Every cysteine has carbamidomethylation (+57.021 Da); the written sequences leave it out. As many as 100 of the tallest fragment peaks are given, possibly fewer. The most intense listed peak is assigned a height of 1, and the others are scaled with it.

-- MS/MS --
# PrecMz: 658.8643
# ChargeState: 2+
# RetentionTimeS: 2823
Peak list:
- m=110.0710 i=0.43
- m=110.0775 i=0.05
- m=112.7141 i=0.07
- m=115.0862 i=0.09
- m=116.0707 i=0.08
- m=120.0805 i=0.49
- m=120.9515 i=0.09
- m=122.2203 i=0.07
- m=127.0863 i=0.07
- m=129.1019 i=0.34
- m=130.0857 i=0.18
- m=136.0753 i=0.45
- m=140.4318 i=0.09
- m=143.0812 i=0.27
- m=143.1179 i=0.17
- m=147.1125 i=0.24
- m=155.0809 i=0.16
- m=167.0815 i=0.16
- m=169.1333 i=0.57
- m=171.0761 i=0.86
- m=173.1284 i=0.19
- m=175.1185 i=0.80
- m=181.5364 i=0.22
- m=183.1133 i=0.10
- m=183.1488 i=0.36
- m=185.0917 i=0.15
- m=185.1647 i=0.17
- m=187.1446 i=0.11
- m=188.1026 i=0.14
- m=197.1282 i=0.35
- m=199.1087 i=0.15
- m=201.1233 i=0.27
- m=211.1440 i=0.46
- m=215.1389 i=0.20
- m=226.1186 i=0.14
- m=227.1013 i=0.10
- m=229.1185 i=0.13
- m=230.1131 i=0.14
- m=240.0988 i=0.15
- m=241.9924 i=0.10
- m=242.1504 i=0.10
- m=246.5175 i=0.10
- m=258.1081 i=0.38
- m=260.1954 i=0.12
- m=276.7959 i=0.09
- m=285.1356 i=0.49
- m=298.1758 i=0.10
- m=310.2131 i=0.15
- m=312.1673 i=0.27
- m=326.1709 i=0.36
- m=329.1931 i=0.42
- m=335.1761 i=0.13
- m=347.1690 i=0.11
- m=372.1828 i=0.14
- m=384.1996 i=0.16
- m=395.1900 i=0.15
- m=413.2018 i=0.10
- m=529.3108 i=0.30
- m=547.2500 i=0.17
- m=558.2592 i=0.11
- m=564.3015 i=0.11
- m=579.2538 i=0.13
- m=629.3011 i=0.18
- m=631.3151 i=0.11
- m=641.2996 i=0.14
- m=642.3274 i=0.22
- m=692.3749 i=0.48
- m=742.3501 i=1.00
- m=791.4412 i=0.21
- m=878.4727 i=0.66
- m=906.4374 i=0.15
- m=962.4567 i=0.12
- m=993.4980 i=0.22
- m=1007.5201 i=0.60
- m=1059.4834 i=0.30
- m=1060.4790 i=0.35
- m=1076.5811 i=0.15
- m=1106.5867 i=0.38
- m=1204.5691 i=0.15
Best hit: LPVESVYSIPGR, 99%
Mods: none | Formula: C60H97N15O18 | Calculated monoisotopic mass: 1315.7136 Da | Mass error: +0.3 ppm | Intensity explained: 32% | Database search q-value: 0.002 | Protein: Elongation factor Tu, mitochondrial (Tufm, Q8BFR5) | Protein positions: 260-271 | Neutral mass: 1315.714 Da
Annotation:
136.0753 → Imm-Y
175.1185 → y1
183.1488 → a2
211.1440 → b2
298.1758 → int. SIP
310.2131 → b3
312.1673 → y3-NH3
326.1709 → int. PVE
329.1931 → y3
413.2018 → int. PVES
529.3108 → y5
692.3749 → y6
791.4412 → y7
878.4727 → y8
1007.5201 → y9
1106.5867 → y10

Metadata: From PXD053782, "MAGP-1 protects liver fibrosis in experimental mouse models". Organism: Mus musculus. Sample details: material: liver extracellular matrix scaffold; genotype: wild type (Mfap2+/+ littermate); treatment: carbon tetrachloride (CCl4) injection; time: 8 weeks of CCl4; extract: decellularized insoluble matrix, in-solution digest. Digested with trypsin. Acquisition details: instrument LTQ Orbitrap Elite, fragmentation HCD.